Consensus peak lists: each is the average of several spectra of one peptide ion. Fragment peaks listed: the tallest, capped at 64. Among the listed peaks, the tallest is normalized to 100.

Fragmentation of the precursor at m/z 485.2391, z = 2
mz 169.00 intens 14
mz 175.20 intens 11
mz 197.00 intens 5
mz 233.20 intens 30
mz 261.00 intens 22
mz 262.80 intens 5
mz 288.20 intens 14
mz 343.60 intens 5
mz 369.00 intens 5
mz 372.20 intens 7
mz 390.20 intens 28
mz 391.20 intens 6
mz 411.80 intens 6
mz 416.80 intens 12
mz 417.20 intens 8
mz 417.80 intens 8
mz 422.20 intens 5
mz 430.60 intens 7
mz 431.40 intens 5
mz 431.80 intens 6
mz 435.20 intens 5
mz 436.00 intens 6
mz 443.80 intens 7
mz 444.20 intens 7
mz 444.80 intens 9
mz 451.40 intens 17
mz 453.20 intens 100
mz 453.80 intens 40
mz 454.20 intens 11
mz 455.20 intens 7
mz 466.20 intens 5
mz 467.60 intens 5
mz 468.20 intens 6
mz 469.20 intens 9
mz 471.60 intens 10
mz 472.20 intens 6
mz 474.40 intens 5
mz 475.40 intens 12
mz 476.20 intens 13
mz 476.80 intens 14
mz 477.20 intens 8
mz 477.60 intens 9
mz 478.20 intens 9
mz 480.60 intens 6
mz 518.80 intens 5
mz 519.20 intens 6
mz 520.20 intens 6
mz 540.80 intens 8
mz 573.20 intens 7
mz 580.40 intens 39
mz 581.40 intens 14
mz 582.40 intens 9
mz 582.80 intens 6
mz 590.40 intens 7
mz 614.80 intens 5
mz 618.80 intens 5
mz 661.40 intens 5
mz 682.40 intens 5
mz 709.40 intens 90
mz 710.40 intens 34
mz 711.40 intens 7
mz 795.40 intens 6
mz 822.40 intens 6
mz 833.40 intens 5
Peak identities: 175.20: y1, 288.20: y2, 451.40: y3, 580.40: y4, 709.40: y5, 822.40: y6, 411.80: y6^2, 390.20: b3, 519.20: b4, 682.40: b5, 795.40: b6, 372.20: b3-H2O, 233.20: a2, 476.20: p-H2O^2, 391.20: b3 iso1, 581.40: y4 iso1, 710.40: y5 iso1
Possible peptides: {"M(ox)LEEYIR": "99%"}
Modifications: oxidation on M1
Share of listed intensity explained: 41%
Order not shown by the fragments: none

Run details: Sample source (organism): Danio rerio. The data were collected using CID fragmentation. Expect fragment mass errors of up to 0.5 m/z.